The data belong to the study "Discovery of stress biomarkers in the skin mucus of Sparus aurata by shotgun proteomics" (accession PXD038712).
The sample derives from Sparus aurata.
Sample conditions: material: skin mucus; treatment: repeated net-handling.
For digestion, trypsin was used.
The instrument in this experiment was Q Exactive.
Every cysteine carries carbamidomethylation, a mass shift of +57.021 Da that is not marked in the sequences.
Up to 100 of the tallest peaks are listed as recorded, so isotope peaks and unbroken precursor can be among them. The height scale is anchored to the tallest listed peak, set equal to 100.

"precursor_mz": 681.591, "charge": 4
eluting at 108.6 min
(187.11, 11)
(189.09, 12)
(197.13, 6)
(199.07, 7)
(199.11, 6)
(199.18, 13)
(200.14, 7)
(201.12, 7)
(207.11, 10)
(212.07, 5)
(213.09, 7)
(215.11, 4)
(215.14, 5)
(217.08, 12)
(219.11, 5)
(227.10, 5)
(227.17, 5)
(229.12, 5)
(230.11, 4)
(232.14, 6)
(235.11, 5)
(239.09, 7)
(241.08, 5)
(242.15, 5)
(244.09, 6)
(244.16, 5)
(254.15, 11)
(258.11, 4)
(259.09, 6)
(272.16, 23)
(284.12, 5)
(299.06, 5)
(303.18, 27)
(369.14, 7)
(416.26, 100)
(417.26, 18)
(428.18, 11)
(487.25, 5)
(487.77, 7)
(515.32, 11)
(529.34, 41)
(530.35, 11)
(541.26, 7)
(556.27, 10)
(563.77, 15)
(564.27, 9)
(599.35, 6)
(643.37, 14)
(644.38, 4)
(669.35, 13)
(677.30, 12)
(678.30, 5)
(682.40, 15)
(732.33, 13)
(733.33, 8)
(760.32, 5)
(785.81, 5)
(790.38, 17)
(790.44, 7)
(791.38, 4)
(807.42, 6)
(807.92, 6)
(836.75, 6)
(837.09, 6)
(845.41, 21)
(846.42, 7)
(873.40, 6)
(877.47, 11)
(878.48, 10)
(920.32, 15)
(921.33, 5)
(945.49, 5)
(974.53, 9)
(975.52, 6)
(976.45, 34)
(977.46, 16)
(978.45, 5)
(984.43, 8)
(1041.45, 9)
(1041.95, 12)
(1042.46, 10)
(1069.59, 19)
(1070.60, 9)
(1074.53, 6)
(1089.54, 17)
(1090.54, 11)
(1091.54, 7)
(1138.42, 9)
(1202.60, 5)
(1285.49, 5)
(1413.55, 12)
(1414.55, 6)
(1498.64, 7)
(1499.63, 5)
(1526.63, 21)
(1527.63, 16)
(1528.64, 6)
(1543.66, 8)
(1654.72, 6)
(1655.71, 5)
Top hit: DTDQYERDDFQIKPTDNLILAGR
Reliability: 0.90
Modified residues: none | Theoretical neutral mass: 2722.3198 Da | Matched intensity: 43% | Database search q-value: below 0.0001 | Source protein: Periodic tryptophan protein 1 homolog (PWP1, A0A671UJ54) | Taxon: Sparus aurata | Order not shown by the fragments: D1-T2, D3-D9, P14-D16, G22-R23
What each peak is:
232.14 → y2
303.18 → y3
416.26 → y4
529.34 → y5
1069.59 → y10
599.35 → y11 2+
217.08 → b2
1138.42 → b9
1285.49 → b10
1413.55 → b11
1526.63 → b12
1654.72 → b13
984.43 → b16 2+
1041.45 → b17 2+
732.33 → b18 3+
215.11 → y2-NH3
199.07 → b2-H2O
189.09 → a2
1498.64 → a12
242.15 → int(LAG)
428.18 → int(PTDN)
541.26 → int(PTDNL)
417.26 → y4 M+1
530.35 → y5 M+1
1041.95 → b17 2+ M+1
1042.46 → b17 2+ M+2
1070.60 → y10 M+1
1414.55 → b11 M+1
1499.63 → a12 M+1
1527.63 → b12 M+1
1528.64 → b12 M+2
1655.71 → b13 M+1